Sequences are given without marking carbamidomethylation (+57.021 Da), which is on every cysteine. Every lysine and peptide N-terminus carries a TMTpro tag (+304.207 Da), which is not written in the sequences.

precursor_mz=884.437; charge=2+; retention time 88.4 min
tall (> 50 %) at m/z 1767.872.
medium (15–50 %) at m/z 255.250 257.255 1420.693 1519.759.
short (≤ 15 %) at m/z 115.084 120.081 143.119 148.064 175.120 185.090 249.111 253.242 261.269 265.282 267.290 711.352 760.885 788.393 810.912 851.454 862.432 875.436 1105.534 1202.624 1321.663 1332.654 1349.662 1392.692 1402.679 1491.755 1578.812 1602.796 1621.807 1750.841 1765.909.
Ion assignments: 249.111 y(2) | 1105.534 b(7) | 1349.662 b(9) | 1420.693 b(10) | 1519.759 b(11) | 810.912 b(12)^2 | 1332.654 b(9)-17 | 1402.679 b(10)-18 | 1602.796 b(12)-18 | 1321.663 a(9) | 1392.692 a(10) | 875.436 parent-18^2 | 1767.872 parent | 120.081 F immonium
Hits:
#1 RPSANCDPFAVTE, 75%
Observed mass: 1766.859 Da

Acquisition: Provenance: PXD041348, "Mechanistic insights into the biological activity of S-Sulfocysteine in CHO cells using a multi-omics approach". Derived from Cricetulus griseus. Sample details: run type: fraction series; strain: CHO-K1 GS; material: cells; extract: tryptic peptides, high pH reversed-phase fraction; fraction: fraction 2. Enzymatic digestion was performed using trypsin. Recorded on timsTOF Pro.